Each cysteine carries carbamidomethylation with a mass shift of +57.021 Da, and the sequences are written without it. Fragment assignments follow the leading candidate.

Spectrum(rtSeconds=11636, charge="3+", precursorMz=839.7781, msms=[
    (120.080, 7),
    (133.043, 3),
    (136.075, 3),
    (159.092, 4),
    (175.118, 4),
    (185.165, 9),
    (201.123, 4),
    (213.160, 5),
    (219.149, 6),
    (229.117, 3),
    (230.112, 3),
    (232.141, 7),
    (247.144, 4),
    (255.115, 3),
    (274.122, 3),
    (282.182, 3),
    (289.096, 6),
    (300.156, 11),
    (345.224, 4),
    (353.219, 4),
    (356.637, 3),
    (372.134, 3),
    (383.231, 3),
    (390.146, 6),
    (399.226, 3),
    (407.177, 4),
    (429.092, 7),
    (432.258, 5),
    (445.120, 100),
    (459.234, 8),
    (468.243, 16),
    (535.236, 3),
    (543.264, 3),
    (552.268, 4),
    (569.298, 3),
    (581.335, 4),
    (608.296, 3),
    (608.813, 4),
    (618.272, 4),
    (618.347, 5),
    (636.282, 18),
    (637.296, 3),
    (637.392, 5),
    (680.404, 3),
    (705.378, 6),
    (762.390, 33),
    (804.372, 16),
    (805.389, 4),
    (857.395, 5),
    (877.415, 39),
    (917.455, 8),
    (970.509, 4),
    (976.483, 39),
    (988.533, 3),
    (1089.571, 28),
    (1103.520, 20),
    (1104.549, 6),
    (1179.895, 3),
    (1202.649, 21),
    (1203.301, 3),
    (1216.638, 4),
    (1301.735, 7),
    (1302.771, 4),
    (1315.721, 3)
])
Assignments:
175.118	y1 +R
232.141	y2 +G
345.224	y3 +I
432.258	y4 +S
618.347	y5 +W
705.378	y6 +S
762.390	y7 +G
877.415	y8 +D
976.483	y9 +V
1089.571	y10 +L
1202.649	y11 +I
1301.735	y12 +V
247.144	b2 +FV
407.177	b3 +C
535.236	b4 +Q
636.282	b5 +T
804.372	b7 +PA
917.455	b8 +I
1103.520	b10 +AD
618.272	b5-H2O
219.149	a2
185.165	internal IV-CO
201.123	internal SI
213.160	internal IV
229.117	internal DI
230.112	internal QT
274.122	internal SW
282.182	internal PAI
289.096	internal CQ
300.156	internal IAD
353.219	internal PAIA
372.134	internal CQT-H2O
383.231	internal TPAI
390.146	internal CQT
399.226	internal ADIV
468.243	internal PAIAD
120.080	imm F
133.043	imm C(cam)
159.092	imm W
Top hit: FVCQTPAIADIVILVDGSWSIGR
Confidence: 0.99
Theoretical neutral mass: 2516.3097 Da; Precursor mass error: +1.1 ppm; Explained intensity: 66%; Bonds covered: 19 of 22; Organism: Homo sapiens; Neutral mass: 2516.312 Da; Order taken from the database: F1-V2, P6-A7, A9-D10

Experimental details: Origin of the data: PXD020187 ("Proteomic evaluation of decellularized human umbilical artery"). Species of origin: Homo sapiens. The protease used was trypsin. Acquired on LTQ with HCD.